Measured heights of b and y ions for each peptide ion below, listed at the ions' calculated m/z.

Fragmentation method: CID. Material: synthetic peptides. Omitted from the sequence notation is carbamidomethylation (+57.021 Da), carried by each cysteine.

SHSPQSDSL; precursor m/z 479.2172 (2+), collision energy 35
205.10 1 b4++
219.13 30 y2
225.10 6 b2
269.12 1 b5++
312.13 6 b3
334.16 5 y3
370.15 4 b7++
409.18 1 b4
413.67 100 b8++
421.19 24 y4
537.24 50 b5
549.25 1 y5
624.27 12 b6
646.30 3 y6
733.34 4 y7
739.30 50 b7
826.33 50 b8

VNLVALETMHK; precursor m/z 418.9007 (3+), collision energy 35
142.59 1 y2++
147.11 5 y1
208.11 1 y3++
214.12 17 b2
284.17 8 y2
323.15 3 y5++
327.20 9 b3
379.70 6 y6++
415.21 3 y3
415.22 3 y7++
464.75 26 y8++
497.31 7 b5
516.26 6 y4
521.29 74 y9++
554.79 5 b10++
578.31 100 y10++
610.39 3 b6
645.30 9 y5
739.43 1 b7
758.39 2 y6
829.42 4 y7
840.48 1 b8
928.49 1 y8

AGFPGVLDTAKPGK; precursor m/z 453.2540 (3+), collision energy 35
129.07 1 b2
147.11 1 y1
204.13 1 y2
250.66 1 y5++
276.13 13 b3
301.19 1 y3
358.70 1 y7++
373.19 1 b4
415.24 2 y8++
429.28 1 y4
430.21 1 b5
464.78 1 y9++
493.29 5 y10++
500.32 1 y5
529.28 1 b6
529.29 1 b11++
541.81 100 y11++
601.37 1 y6
606.32 1 b13++
615.35 15 y12++
642.36 1 b7
643.86 12 y13++
716.39 1 y7
757.39 1 b8
829.48 1 y8
858.44 1 b9
929.47 1 b10
985.57 1 y10

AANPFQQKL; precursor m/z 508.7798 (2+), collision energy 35
143.08 1 b2
257.12 21 b3
260.20 10 y2
332.19 1 y5++
354.18 2 b4
380.72 9 y6++
388.26 7 y3
437.74 100 y7++
443.23 9 b8++
473.26 8 y8++
501.25 9 b5
516.31 3 y4
629.30 18 b6
663.38 4 y5
757.36 13 b7
760.44 87 y6
874.48 19 y7
885.46 3 b8
945.52 1 y8

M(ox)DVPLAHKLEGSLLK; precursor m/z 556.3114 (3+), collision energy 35
187.14 1 y3++
259.17 1 y5++
260.20 1 y2
263.07 8 b2
362.14 13 b3
373.28 1 y3
380.23 1 y7++
390.69 1 b7++
444.28 5 y8++
454.74 3 b8++
459.19 2 b4
460.31 4 y4
512.81 10 y9++
517.33 6 y5
572.27 1 b5
575.80 3 b10++
604.87 3 y11++
643.31 2 b6
646.38 6 y6
653.40 100 y12++
702.93 27 y13++
704.37 5 b13++
759.46 6 y7
760.45 10 y14++
760.91 10 b14++
780.37 2 b7
887.56 2 y8
908.47 1 b8
1021.55 1 b9
1024.61 1 y9
1095.65 1 y10
1150.59 1 b10
1207.61 1 b11
1208.74 1 y11
1294.65 1 b12
1407.73 1 b13

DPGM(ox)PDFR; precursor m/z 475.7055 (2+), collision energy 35
175.12 1 y1
213.09 5 b2
267.64 1 y4++
270.11 7 b3
322.19 62 y2
341.15 1 y5++
369.67 6 y6++
417.14 71 b4
418.19 34 y7++
437.21 4 y3
514.20 2 b5
534.27 100 y4
629.22 39 b6
681.30 8 y5
738.32 13 y6
776.29 1 b7
835.38 1 y7